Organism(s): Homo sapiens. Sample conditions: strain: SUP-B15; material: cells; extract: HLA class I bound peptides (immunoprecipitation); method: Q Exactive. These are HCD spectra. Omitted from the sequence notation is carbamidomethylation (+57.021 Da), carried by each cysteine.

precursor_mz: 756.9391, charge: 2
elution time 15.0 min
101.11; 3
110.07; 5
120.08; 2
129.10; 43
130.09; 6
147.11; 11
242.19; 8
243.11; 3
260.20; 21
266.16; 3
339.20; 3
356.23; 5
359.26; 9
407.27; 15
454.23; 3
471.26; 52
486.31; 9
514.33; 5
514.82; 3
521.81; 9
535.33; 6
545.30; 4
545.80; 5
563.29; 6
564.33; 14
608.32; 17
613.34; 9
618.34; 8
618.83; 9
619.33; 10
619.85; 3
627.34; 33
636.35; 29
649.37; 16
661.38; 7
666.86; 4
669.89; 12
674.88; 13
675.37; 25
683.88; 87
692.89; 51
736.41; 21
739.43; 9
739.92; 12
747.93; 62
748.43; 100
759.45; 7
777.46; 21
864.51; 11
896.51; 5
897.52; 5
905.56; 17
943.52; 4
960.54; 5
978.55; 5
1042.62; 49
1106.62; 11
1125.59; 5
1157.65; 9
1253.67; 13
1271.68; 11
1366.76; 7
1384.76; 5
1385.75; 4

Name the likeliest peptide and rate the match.
KLNDHKKNQFLK (very high, 99%)

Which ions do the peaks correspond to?
p-NH3++ (748.43), b11++ (683.88), p-H2O++ (747.93), b4 (471.26), y11++ (692.89), y8 (1042.62), y1-H2O (129.10), b10++ (627.34), y10++ (636.35), b11-NH3++ (675.37), y6 (777.46), b6 (736.41), y2 (260.20), b5 (608.32), y7 (905.56), y5 (649.37), y3 (407.27), b10 (1253.67), b11-H2O++ (674.88), y10 (1271.68), y1 (147.11), b7 (864.51), b10-NH3++ isotope (619.33), y9 (1157.65), y8++ (521.81), b10-NH3++ (618.83), b2 (242.19), b10-H2O++ (618.34), b11 (1366.76), y1-NH3 (130.09), y4 (535.33), b8-H2O (960.54), b8 (978.55), b3 (356.23), y11 (1384.76), b9-NH3++ isotope (545.80), Imm-H (110.07), b9-NH3++ (545.30), b3-NH3 (339.20), internal-NQ (243.11), internal-HK (266.16), a1 (101.11), b4-NH3 (454.23), Imm-F (120.08)

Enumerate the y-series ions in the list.
y1, y2, y3, y4, y5, y6, y7, y8, y9, y10 and y11.

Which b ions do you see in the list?
b2, b3, b4, b5, b6, b7, b8, b10 and b11.